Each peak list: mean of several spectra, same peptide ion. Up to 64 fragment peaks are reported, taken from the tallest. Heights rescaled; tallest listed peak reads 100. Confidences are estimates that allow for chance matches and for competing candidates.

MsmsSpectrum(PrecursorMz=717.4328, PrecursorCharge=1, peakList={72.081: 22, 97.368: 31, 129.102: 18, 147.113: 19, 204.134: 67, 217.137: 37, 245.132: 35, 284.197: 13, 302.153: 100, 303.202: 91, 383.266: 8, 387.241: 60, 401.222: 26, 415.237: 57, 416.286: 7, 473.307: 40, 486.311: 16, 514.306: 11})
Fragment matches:
m/z 147.113: y(1) +K
m/z 204.134: y(2) +G
m/z 303.202: y(3) +V
m/z 416.286: y(4) +L
m/z 473.307: y(5) +G
m/z 245.132: b(2) +MI
m/z 302.153: b(3) +G
m/z 415.237: b(4) +L
m/z 514.306: b(5) +V
m/z 129.102: y(1)-H2O
m/z 217.137: a(2)
m/z 387.241: a(4)
m/z 486.311: a(5)
m/z 284.197: IGL internal
m/z 383.266: IGLV internal
m/z 72.081: imm. V
Possible sequences:
1. MIGLVGK, probability 99%
PTMs: none
Cleavages seen: 5 of 6
Organism: Escherichia coli
Order taken from the database: M1-I2

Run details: Organism: Escherichia coli. Fragmentation used: HCD.